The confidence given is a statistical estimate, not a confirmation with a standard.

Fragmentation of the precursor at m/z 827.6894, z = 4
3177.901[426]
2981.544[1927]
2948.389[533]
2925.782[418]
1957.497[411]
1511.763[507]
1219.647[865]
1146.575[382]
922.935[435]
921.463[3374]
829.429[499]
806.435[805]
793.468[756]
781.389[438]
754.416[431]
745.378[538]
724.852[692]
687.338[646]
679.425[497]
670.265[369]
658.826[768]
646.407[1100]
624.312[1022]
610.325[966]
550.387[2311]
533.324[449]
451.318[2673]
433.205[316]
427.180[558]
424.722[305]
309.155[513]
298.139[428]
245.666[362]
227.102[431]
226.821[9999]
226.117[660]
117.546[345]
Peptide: [TMTpro]-DLLC[Carbamidomethyl]DPQTSGGLLLAVMPEAENEVK[TMTpro]
ID confidence: very likely, 90%
Precursor mass error: -1.6 ppm; Residues the ladder does not order: D1-L2, P6-Q7, T8-M17, P18-E21
Ions assigned: 298.139 -> int PEA; 427.180 -> int PEAE; 451.318 -> y1; 533.324 -> b2; 550.387 -> y2; 610.325 -> y8++; 646.407 -> b3; 670.265 -> int PEAENE; 679.425 -> y3; 793.468 -> y4; 806.435 -> b4; 921.463 -> b5; 1146.575 -> b7; 1219.647 -> y8

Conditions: Enzyme: trypsin. Instrument = Orbitrap Fusion Lumos.